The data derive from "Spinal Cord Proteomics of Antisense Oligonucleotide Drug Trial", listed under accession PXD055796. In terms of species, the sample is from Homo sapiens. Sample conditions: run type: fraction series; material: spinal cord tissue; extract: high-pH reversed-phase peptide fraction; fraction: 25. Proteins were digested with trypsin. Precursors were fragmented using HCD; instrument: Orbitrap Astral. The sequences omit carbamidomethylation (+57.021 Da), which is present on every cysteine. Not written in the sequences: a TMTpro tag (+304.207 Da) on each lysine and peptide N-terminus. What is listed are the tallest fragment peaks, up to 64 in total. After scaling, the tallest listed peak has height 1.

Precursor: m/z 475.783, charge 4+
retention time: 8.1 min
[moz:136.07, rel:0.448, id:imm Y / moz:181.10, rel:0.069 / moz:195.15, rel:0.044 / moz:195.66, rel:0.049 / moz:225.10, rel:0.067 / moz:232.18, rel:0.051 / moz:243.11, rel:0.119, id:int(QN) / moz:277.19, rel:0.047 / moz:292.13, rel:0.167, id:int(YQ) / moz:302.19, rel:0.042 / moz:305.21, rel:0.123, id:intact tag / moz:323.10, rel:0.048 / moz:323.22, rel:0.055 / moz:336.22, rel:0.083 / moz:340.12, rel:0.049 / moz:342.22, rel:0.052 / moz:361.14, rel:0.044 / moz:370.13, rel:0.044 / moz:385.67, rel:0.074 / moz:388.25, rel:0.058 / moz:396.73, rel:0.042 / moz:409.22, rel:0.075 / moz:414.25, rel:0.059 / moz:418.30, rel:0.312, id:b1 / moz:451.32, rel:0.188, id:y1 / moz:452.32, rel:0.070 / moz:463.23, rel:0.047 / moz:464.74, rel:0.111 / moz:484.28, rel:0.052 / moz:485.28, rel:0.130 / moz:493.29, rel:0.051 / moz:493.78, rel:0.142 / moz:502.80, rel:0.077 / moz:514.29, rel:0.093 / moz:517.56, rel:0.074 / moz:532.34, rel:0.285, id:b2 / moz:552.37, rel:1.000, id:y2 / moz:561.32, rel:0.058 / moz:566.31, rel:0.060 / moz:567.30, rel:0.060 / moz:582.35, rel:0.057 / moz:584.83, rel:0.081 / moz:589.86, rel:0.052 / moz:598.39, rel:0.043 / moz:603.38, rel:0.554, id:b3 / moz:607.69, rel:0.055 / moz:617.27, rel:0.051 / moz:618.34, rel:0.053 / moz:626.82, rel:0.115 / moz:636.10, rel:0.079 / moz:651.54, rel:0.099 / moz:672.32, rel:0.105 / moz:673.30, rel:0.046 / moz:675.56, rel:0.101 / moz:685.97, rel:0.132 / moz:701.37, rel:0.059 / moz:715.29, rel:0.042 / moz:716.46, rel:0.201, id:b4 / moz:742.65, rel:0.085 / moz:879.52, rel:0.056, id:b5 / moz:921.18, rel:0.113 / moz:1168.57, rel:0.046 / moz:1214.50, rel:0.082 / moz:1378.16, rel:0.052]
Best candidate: LNAIYQNNLTK
Confidence in the match: 99%
Modified residues: only the fixed ones; Calculated mass: 1899.1075 Da; Matched intensity: 49%; Cleavages seen: 7 of 10; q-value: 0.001; Protein match: Glutathione reductase, mitochondrial (GSR, P00390)